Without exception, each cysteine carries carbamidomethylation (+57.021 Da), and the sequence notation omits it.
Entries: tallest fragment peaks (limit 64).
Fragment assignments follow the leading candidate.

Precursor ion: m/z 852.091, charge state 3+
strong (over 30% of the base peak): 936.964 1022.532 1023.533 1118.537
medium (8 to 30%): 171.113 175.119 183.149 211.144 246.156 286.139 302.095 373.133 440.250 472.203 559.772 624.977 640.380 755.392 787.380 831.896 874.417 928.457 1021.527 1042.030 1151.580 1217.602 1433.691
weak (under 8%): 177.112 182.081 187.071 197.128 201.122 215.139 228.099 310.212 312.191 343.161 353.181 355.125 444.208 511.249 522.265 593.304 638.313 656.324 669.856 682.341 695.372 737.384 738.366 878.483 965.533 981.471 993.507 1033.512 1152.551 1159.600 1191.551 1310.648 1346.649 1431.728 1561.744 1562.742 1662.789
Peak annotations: 175.119 y1 +R, 246.156 y2 +A, 522.265 y4 +FE, 593.304 y5 +A, 787.380 y7 +GH, 874.417 y8 +S, 511.249 y9++ +F, 1118.537 y10 +P, 559.772 y10++, 1217.602 y11 +V, 1346.649 y12 +E, 1433.691 y13 +S, 1561.744 y14 +Q, 1662.789 y15 +T, 831.896 y15++, 936.964 y17++ +PL, 1042.030 y19++ +PL, 171.113 b2 +VA, 286.139 b3 +N[Deamidated], 343.161 b4 +G, 472.203 b5 +E, 682.341 b7 +PL, 928.457 y17-NH3++, 1033.512 y19-NH3++, 444.208 a5, 183.149 internal PL-CO, 187.071 internal AN[Deamidated], 197.128 internal VP, 211.144 internal PL, 215.139 internal LT, 302.095 internal N[Deamidated]GE, 312.191 internal PLT, 373.133 internal AN[Deamidated]GE, 440.250 internal PLTQ, 656.324 internal PLTQSE, 1562.742 y14 iso1
Best candidate: VAN[Deamidated]GEPLPLTQSEVPFSGHAFEAR
Match probability: 0.98
Molecular formula: C114H172N30O37
Monoisotopic mass: 2553.2500 Da
Matched intensity: 64%
Bond coverage: 18 of 23
Neutral mass: 2553.251 Da
Residues whose order the peaks leave open: V1-A2, P6-L7, P8-L9, G18-H19, F21-E22

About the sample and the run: The sample analysed here came from Nicotiana benthamiana. The study asks how TOR kinase regulates the chloroplast ppGpp synthase RSH3. Proteomic runs in Nicotiana benthamiana leaves test proximity labelling of proteins by TurboID-LST8 against a TurboID-YFP control (with or without co-expressed RSH3-GFP, 30 min or 2 h biotin). They also map phosphosites on immunoprecipitated RSH3 N-terminal region-GFP after TOR inhibition with AZD-8055 or a mock control. Digest: trypsin. Setup: Q Exactive, HCD.